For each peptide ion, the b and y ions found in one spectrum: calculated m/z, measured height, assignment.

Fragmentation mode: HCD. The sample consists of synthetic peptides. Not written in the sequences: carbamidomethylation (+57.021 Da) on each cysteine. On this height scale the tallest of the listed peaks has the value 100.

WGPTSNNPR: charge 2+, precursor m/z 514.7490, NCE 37
<pre>
842.411 = 100 = y8
785.390 = 63 = y7
688.337 = 75 = y6
587.290 = 67 = y5
500.258 = 23 = y4
393.199 = 29 = y7^2+
386.215 = 12 = y3
272.172 = 26 = y2
244.108 = 7 = b2
175.119 = 17 = y1
</pre>

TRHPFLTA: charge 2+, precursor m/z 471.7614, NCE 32
<pre>
752.420 = 50 = b6
639.336 = 91 = b5
548.308 = 5 = y5
492.268 = 8 = b4
427.238 = 12 = b7^2+
395.215 = 100 = b3
376.714 = 41 = b6^2+
320.172 = 93 = b5^2+
304.187 = 4 = y3
258.156 = 28 = b2
246.638 = 11 = b4^2+
191.103 = 62 = y2
</pre>

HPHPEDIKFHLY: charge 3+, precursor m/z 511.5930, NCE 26
<pre>
1161.594 = 25 = y9
1064.541 = 4 = y8
935.499 = 8 = y7
826.384 = 4 = b7
820.472 = 2 = y6
713.300 = 37 = b6
707.388 = 18 = y5
698.356 = 73 = y11^2+
676.349 = 18 = b11^2+
649.830 = 55 = y10^2+
619.807 = 24 = b10^2+
598.273 = 4 = b5
581.301 = 59 = y9^2+
579.293 = 18 = y4
551.277 = 8 = b9^2+
469.231 = 2 = b4
468.253 = 10 = y7^2+
432.224 = 6 = y3
410.739 = 88 = y6^2+
372.178 = 20 = b3
357.154 = 18 = b6^2+
299.640 = 14 = b5^2+
295.165 = 25 = y2
235.119 = 100 = b2
182.081 = 57 = y1
</pre>

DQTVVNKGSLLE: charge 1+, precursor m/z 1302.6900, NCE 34
<pre>
1187.663 = 4 = y11
1155.637 = 11 = b11
1059.604 = 5 = y10
1042.553 = 16 = b10
958.557 = 5 = y9
929.469 = 31 = b9
859.488 = 29 = y8
842.437 = 38 = b8
785.415 = 9 = b7
760.420 = 71 = y7
657.320 = 7 = b6
646.377 = 87 = y6
543.277 = 42 = b5
444.209 = 82 = b4
345.140 = 100 = b3
261.145 = 5 = y2
244.093 = 69 = b2
</pre>

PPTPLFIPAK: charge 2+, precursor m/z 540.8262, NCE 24
<pre>
983.592 = 37 = y9
934.540 = 41 = b9
886.540 = 23 = y8
785.492 = 63 = y7
766.450 = 100 = b7
688.439 = 2 = y6
653.366 = 19 = b6
575.355 = 7 = y5
506.297 = 5 = b5
492.300 = 70 = y9^2+
443.773 = 19 = y8^2+
428.287 = 8 = y4
393.250 = 26 = y7^2+
315.203 = 99 = y3
296.160 = 33 = b3
218.150 = 5 = y2
195.113 = 9 = b2
147.113 = 33 = y1
</pre>

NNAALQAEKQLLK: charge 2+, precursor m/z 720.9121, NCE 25
<pre>
1294.711 = 56 = b12
1212.731 = 27 = y11
1181.627 = 43 = b11
1141.694 = 89 = y10
1070.657 = 100 = y9
1068.543 = 23 = b10
957.573 = 88 = y8
829.514 = 70 = y7
812.390 = 11 = b8
758.477 = 35 = y6
663.891 = 34 = y12^2+
647.859 = 8 = b12^2+
629.434 = 32 = y5
612.310 = 20 = b6
606.869 = 59 = y11^2+
591.317 = 30 = b11^2+
571.351 = 29 = y10^2+
535.832 = 10 = y9^2+
534.775 = 45 = b10^2+
501.340 = 13 = y4
484.251 = 34 = b5
373.281 = 9 = y3
371.167 = 96 = b4
300.130 = 91 = b3
260.197 = 37 = y2
229.093 = 75 = b2
147.113 = 54 = y1
</pre>

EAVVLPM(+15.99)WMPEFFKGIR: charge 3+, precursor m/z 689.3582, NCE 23
<pre>
993.552 = 3 = y8
933.494 = 5 = y15^2+
883.960 = 17 = y14^2+
834.425 = 25 = y13^2+
777.883 = 100 = y12^2+
729.357 = 1 = y11^2+
512.308 = 7 = b5
497.279 = 1 = y8^2+
399.224 = 8 = b4
300.155 = 9 = b3
201.087 = 7 = b2
</pre>

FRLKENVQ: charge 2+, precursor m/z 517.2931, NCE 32
<pre>
887.510 = 52 = b7
788.441 = 57 = b6
730.409 = 8 = y6
674.398 = 28 = b5
545.356 = 27 = b4
444.259 = 46 = b7^2+
417.261 = 18 = b3
394.724 = 23 = b6^2+
304.177 = 19 = b2
246.145 = 25 = y2
147.076 = 100 = y1
</pre>

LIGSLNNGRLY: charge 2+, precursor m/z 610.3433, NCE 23
<pre>
1106.595 = 3 = y10
993.511 = 100 = y9
936.490 = 8 = y8
925.521 = 4 = b9
849.458 = 12 = y7
736.374 = 28 = y6
712.399 = 2 = b7
622.331 = 11 = y5
598.356 = 3 = b6
553.801 = 23 = y10^2+
519.806 = 20 = b10^2+
508.288 = 9 = y4
497.259 = 26 = y9^2+
484.313 = 6 = b5
468.749 = 1 = y8^2+
463.264 = 6 = b9^2+
451.266 = 2 = y3
425.233 = 2 = y7^2+
371.229 = 11 = b4
295.165 = 7 = y2
284.197 = 8 = b3
227.175 = 49 = b2
182.081 = 6 = y1
</pre>

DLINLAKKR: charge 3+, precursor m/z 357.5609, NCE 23
<pre>
729.473 = 2 = y6
615.430 = 4 = y5
502.346 = 5 = y4
478.324 = 4 = y8^2+
431.309 = 2 = y3
421.782 = 100 = y7^2+
365.240 = 20 = y6^2+
308.219 = 2 = y5^2+
229.118 = 7 = b2
175.119 = 2 = y1
</pre>

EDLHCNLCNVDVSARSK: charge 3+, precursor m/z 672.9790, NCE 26
<pre>
1370.546 = 5 = b11
1156.451 = 22 = b9
1042.408 = 15 = b8
975.522 = 20 = y9
886.930 = 6 = y15^2+
882.377 = 28 = b7
861.479 = 16 = y8
830.388 = 14 = y14^2+
769.293 = 9 = b6
762.410 = 100 = y7
761.859 = 22 = y13^2+
685.777 = 12 = b11^2+
655.250 = 7 = b5
647.383 = 30 = y6
628.263 = 19 = b10^2+
578.729 = 23 = b9^2+
568.280 = 9 = y10^2+
548.315 = 43 = y5
521.708 = 6 = b8^2+
495.220 = 9 = b4
461.283 = 7 = y4
441.692 = 6 = b7^2+
431.243 = 12 = y8^2+
381.709 = 9 = y7^2+
324.195 = 17 = y6^2+
245.077 = 7 = b2
147.113 = 16 = y1
</pre>